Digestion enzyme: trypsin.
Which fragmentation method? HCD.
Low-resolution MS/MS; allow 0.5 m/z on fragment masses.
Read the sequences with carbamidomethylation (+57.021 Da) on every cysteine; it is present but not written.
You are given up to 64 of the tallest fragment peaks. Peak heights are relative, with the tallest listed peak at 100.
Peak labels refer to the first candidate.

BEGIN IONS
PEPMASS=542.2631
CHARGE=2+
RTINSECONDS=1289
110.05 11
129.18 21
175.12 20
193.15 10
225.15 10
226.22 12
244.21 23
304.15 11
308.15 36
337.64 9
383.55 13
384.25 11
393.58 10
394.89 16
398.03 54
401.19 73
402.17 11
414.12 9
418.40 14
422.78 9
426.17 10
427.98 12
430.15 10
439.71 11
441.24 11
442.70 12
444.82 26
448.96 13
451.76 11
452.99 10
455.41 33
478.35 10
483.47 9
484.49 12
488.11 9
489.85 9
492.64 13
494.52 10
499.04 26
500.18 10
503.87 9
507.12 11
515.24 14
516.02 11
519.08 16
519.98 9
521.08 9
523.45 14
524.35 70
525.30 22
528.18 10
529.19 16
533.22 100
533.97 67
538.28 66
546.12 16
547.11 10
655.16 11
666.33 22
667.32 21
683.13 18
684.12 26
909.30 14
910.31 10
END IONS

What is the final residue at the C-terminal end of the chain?
Arginine (R)

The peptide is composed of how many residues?
The peptide is 9 residues long.

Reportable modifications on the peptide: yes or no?
None to report.

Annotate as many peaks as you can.
533.22: p-H2O^2 | 401.19: y3 | 538.28: y4 | 398.03: y6^2 | 455.41: y7^2 or b8^2 | 666.33: y5 | 175.12: y1 or b2 | 683.13: b6 | 529.19: b5-NH3 | 546.12: b5 | 909.30: b8 or y7 | 304.15: y2 | 402.17: y3 M+1 | 110.05: immonium H | 528.18: b5-H2O

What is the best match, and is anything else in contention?
SSDKQHPER
Confidence in the match: 99%
Could also be: none

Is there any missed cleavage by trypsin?
1 left uncut: after K4.

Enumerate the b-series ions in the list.
b5 and b6.